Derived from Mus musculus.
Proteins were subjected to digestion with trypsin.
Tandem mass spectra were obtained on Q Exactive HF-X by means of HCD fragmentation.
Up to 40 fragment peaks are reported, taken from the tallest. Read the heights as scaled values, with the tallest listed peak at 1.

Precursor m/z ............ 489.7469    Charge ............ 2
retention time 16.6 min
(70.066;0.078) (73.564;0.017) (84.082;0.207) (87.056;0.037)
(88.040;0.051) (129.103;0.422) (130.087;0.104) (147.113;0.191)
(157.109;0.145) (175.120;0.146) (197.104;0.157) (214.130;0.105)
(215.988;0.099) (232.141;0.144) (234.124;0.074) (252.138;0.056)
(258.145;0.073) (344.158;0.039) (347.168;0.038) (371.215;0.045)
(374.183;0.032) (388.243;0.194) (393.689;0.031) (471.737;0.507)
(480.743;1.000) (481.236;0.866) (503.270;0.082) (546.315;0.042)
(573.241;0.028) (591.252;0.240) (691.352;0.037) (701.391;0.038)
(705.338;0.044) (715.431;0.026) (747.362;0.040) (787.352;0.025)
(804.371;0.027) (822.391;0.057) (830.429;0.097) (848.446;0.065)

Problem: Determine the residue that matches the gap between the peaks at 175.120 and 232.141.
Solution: Delta = 57.021; match: glycine (G) (residue mass 57.021).

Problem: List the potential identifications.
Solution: GRFDDRGR
Reliability: very strong
Also possible: none in contention

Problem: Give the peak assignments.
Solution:
* 88.040 = D immonium
* 157.109 = y1-H2O
* 175.120 = y1
* 197.104 = b2-NH3
* 214.130 = b2
* 232.141 = y2
* 252.138 = y4++
* 371.215 = y3-NH3
* 374.183 = b6++
* 388.243 = y3
* 393.689 = b7-H2O++
* 480.743 = p-H2O++
* 481.236 = p-NH3++
* 503.270 = y4
* 573.241 = b5-H2O
* 591.252 = b5
* 747.362 = b6
* 787.352 = b7-NH3
* 804.371 = b7

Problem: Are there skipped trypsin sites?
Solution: 2, after R2 and R6.

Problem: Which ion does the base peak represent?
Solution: m/z 480.743, ion p-H2O++, the whole peptide after loss of water.